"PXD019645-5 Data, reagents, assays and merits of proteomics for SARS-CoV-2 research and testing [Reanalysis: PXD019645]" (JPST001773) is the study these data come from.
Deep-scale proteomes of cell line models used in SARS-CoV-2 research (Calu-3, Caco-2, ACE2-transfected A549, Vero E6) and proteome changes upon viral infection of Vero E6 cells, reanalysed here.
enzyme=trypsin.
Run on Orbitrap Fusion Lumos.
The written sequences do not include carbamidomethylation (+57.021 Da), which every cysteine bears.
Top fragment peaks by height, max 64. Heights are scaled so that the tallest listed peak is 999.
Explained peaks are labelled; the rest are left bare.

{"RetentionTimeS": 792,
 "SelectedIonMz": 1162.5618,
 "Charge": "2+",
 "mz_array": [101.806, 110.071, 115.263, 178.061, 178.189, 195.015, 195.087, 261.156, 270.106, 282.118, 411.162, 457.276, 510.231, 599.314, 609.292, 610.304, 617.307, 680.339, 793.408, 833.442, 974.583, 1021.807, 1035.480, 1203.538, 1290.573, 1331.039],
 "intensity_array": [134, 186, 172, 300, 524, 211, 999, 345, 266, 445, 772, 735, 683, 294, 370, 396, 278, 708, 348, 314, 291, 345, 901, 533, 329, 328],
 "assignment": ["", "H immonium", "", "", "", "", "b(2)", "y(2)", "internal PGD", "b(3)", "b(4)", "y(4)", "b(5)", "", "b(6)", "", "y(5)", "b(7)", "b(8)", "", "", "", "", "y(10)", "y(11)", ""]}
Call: GHSEVVAILQSPGDWMCPVNK
Match probability: 99%
Mods: only the fixed ones | Formula: C101H158N28O31S2 | Theoretical neutral mass: 2323.1089 Da | Intensity explained: 62% | Bonds covered: 12 of 20 | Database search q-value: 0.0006